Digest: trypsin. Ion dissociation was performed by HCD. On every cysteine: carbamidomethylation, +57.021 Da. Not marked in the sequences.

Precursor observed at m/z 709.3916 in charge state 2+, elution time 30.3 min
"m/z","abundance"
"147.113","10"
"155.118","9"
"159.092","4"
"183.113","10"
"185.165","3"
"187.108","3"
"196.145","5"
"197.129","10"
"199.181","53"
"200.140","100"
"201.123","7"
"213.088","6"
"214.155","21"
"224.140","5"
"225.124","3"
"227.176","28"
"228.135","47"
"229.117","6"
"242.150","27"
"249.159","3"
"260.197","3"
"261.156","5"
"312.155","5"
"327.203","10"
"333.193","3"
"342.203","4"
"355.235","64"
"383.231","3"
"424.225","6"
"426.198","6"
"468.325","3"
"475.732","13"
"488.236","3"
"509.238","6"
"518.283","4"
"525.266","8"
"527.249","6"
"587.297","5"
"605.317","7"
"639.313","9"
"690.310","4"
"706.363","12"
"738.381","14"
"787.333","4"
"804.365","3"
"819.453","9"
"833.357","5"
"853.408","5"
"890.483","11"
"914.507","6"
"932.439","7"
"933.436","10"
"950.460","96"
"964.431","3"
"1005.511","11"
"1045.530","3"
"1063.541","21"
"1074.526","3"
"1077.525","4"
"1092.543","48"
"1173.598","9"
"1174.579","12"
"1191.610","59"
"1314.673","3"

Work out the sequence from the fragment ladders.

The precursor m/z of 709.3916 at charge 2+ translates to a neutral mass of 1416.769 Da.

Reading from the C-terminal end, the y series starts at water plus a proton (19.018):
y1 147.113: +128.095 = K
y2 261.156: +114.043 = N
y3 424.225: +163.069 = Y
y4 525.266: +101.041 = T
y5 639.313: +114.047 = N
y6 738.381: +99.068 = V
y7 853.408: +115.027 = D
y8 950.460: +97.052 = P
y9 1063.541: +113.081 = L/I
y10 1191.610: +128.069 = Q
End of the y ladder to MH+: 226.17 = maybe L/I + L/I

Reading the b ions from the N-terminus, with a proton (1.007) as the start:
b2 227.176: +226.169 = maybe L/I + L/I
b3 355.235: +128.059 = Q
b4 468.325: +113.090 = L/I

Sequence with mass gaps: {226.169}QLPDVNTYNK. Each L may be isoleucine.

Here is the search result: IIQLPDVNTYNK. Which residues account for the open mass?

The gap of 226.169 is II, calculated 226.168.
Calculated mass 1416.761 Da; observed 1416.769 Da.

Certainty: 99%
Fragment matches: {"y1": 147.113, "a2": 199.181, "int(PD)": 213.088, "int(IQ-CO)": 214.155, "b2": 227.176, "int(IQ)": 242.150, "y2": 261.156, "int(PDV)": 312.155, "b3": 355.235, "y3": 424.225, "int(PDVN)": 426.198, "b4": 468.325, "y8++": 475.732, "y4": 525.266, "int(PDVNT)": 527.249, "y10-H2O++": 587.297, "y5": 639.313, "int(PDVNTY)": 690.310, "y6": 738.381, "y7": 853.408, "y8-NH3": 933.436, "y8": 950.460, "y9-H2O": 1045.530, "y9": 1063.541, "y10-H2O": 1173.598, "y10-NH3": 1174.579, "y10": 1191.610}
Probable co-eluting peptide: NIVSDALTSEEIK, charge 2, m/z 709.88; its peaks: b2 228.135, y2 260.197, b3 327.203, y4 518.283, y5 605.317, y6 706.363, y7 819.453, y8 890.483, y9 1005.511, y10 1092.543